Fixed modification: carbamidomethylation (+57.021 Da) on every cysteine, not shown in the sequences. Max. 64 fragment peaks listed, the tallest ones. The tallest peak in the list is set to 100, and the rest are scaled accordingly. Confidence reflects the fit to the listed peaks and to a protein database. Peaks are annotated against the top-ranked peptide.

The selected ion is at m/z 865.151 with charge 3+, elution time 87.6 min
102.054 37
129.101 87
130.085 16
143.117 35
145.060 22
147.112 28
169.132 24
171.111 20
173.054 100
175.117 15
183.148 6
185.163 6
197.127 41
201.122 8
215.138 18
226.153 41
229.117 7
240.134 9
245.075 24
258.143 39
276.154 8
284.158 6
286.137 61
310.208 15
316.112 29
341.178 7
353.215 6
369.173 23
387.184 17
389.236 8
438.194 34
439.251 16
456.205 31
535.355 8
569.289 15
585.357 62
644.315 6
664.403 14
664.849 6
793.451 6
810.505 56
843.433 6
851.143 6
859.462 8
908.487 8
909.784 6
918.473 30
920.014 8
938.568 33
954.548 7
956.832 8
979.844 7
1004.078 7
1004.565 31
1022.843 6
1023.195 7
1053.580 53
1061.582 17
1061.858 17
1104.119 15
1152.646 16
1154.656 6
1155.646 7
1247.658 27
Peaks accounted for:
102.054	E immonium
129.101	y1-H2O
130.085	y1-NH3
143.117	int. LG-CO
145.060	a1
147.112	y1
169.132	int. PV-CO
171.111	int. LG
173.054	b1
197.127	int. PV
201.122	int. SL
215.138	int. LT
226.153	int. PK
229.117	int. DL
258.143	a2
276.154	y2
286.137	b2
310.208	int. PVL
369.173	b3-H2O
387.184	b3
389.236	y3
439.251	int. PVLE
456.205	b4-H2O
535.355	int. PKPVL
569.289	b5-H2O
585.357	y5
644.315	b6
664.849	b12^2
810.505	y7
859.462	precursor-NH3^3
938.568	y9
1004.078	y19^2
1053.580	y10
1104.119	y21^2
1152.646	y11
1154.656	y22^2
Matches:
#1 [Carbamyl]-ELTSLGLKEAKDLVDGAPKPVLEK, probability 90%
Modified residues: carbamylation on the N-terminus; Share of listed intensity explained: 73%; Bonds covered: 14 of 23; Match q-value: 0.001; Source protein: Large ribosomal subunit protein bL12 (rplL, P41102); Residues: 81-104; Organism: Streptomyces coelicolor

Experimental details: The sample was obtained from Streptomyces coelicolor A3(2). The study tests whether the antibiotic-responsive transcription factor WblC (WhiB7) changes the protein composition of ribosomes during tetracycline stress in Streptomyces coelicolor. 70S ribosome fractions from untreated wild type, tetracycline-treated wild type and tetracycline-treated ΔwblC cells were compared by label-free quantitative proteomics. The sample: strain: A3(2); material: 70S ribosome fraction; genotype: wild type; treatment: untreated. The protease used was trypsin. Recorded with HCD fragmentation (instrument: Q Exactive).